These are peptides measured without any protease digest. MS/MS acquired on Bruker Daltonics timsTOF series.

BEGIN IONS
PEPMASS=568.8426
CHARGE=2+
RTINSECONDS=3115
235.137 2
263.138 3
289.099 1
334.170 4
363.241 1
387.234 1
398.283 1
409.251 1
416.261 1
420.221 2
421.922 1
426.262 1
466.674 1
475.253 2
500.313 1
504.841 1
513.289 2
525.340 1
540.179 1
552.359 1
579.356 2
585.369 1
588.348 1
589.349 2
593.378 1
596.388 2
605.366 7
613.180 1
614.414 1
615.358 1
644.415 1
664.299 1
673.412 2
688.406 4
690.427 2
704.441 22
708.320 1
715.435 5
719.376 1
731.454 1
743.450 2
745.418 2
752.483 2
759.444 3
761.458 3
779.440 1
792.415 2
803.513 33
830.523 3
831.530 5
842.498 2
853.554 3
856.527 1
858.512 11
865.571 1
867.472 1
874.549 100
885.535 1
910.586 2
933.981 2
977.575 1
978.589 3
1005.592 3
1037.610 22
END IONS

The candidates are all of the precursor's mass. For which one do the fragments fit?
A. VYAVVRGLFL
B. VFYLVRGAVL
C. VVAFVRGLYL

Choice A (VYAVVRGLFL).

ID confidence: 99%
Fragment assignments: 235.137 -> a2+; 263.138 -> b2+; 334.170 -> b3+; 588.348 -> y5-NH3+; 605.366 -> y5+; 688.406 -> b6+; 704.441 -> y6+; 745.418 -> b7+; 803.513 -> y7+; 830.523 -> a8+; 858.512 -> b8+; 874.549 -> y8+; 977.575 -> a9+; 1005.592 -> b9+; 1037.610 -> y9+